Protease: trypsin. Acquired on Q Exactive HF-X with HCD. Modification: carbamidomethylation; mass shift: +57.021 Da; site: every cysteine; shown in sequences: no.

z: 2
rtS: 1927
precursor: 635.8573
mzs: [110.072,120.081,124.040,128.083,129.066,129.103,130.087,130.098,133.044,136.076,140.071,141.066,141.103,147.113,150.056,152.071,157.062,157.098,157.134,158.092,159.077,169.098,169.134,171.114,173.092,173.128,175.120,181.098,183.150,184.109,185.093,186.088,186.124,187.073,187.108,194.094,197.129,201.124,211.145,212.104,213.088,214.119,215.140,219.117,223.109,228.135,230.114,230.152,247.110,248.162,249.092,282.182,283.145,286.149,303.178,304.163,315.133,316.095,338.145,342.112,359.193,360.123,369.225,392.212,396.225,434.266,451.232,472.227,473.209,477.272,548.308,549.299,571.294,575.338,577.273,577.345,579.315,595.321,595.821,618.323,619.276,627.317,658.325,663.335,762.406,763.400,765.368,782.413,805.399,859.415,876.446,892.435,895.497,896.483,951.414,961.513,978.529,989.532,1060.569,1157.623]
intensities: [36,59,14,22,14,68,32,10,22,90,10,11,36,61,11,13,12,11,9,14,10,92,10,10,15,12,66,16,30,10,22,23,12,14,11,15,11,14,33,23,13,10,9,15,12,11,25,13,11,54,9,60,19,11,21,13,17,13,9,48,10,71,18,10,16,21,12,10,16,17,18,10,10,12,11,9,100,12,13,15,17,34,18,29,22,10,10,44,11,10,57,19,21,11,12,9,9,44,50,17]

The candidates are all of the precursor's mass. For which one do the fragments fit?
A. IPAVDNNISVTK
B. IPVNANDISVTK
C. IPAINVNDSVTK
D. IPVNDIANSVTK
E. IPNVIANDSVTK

Best fit: C
Tally of matched b and y ions: 9 for A, 8 for B, 12 for C, 9 for D and 8 for E.

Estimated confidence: 99%
Ions assigned:
| m/z | ion |
|---|---|
| 129.103 | y1-H2O+ |
| 130.087 | y1-NH3+ |
| 147.113 | y1+ |
| 183.150 | a2+ |
| 211.145 | b2+ |
| 230.152 | y2-H2O+ |
| 248.162 | y2+ |
| 282.182 | b3+ |
| 396.225 | int. PAIN |
| 434.266 | y4+ |
| 579.315 | y11++ |
| 663.335 | y6+ |
| 762.406 | y7+ |
| 859.415 | y8-NH3+ |
| 876.446 | y8+ |
| 989.532 | y9+ |
| 1060.569 | y10+ |
| 1157.623 | y11+ |